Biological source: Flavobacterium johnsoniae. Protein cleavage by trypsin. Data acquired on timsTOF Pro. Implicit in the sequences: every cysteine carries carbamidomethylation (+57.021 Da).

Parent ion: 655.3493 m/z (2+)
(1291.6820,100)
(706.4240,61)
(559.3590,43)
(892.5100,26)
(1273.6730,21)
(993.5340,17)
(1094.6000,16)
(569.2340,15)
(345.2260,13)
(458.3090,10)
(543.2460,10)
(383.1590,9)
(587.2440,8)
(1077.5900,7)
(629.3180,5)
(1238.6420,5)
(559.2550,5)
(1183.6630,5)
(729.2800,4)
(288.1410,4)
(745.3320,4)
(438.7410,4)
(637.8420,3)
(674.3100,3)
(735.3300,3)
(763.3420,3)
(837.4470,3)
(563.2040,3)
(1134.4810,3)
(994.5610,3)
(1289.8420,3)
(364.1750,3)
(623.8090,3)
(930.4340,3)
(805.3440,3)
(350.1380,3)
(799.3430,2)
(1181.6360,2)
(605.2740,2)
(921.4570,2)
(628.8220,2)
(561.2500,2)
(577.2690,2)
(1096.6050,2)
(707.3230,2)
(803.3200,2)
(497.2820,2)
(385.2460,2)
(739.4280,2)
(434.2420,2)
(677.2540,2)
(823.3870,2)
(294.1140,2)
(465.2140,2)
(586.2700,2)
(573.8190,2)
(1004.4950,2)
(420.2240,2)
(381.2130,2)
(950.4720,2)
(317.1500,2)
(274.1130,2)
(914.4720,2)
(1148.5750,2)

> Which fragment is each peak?
345.2260 = y3, 458.3090 = y4, 559.3590 = y5, 706.4240 = y6, 892.5100 = y7, 497.2820 = y8²⁺, 1094.6000 = y9, 1181.6360 = y10, 317.1500 = b3, 1077.5900 = y9-NH3, 586.2700 = b5-H2O, 587.2440 = b5-NH3, 1004.4950 = b9-H2O, 385.2460 = internal TIGL

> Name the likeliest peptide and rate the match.
QSTTWFTIGLR
Confidence: very high

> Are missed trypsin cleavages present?
It has none.